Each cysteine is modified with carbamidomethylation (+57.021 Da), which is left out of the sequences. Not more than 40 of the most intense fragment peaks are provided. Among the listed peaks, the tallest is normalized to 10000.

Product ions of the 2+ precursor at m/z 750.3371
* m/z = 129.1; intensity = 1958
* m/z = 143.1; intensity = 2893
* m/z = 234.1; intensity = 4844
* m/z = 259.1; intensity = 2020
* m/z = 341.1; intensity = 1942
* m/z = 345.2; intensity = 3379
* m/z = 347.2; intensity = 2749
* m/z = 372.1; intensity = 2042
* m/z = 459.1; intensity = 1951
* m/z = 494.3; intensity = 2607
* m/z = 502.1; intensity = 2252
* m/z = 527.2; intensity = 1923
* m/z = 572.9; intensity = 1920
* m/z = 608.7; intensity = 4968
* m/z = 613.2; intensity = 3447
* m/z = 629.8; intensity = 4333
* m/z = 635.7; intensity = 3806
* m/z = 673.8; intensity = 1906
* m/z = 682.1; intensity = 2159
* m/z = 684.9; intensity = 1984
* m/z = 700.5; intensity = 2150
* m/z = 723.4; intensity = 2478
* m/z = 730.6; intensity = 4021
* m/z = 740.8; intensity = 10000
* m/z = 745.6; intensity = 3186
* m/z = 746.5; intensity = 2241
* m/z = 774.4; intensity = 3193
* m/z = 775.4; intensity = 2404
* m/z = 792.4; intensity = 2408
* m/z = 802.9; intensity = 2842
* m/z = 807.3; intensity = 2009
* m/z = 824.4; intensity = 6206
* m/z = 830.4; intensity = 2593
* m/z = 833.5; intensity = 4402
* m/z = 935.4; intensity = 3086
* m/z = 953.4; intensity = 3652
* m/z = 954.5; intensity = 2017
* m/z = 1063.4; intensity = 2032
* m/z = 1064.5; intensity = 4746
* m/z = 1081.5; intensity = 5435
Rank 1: AAEM[+15.9949]QETNDFLSK - 0.99
Modifications: oxidation on M4
Matched intensity: 35%
Bonds covered: 8 of 12
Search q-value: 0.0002
From protein: MazG family protein (Tery_5034, Q10UX8)
Position in protein: 124-136
Species: Trichodesmium erythraeum
Ion assignments:
- 129.1: y1-H2O
- 143.1: b2
- 234.1: y2
- 347.2: y3
- 494.3: y4
- 723.4: y6
- 807.3: y7-NH3
- 824.4: y7
- 953.4: y8
- 954.5: y8 M+1
- 1063.4: y9-H2O
- 1064.5: y9-NH3
- 1081.5: y9

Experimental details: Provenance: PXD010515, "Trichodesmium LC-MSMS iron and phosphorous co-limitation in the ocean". Species sampled: Trichodesmium erythraeum IMS101. Conditions of this sample: strain: IMS101. Peptides were generated by digestion with trypsin. Instrument used: Orbitrap Fusion. Fragment m/z values are accurate only to about 0.5.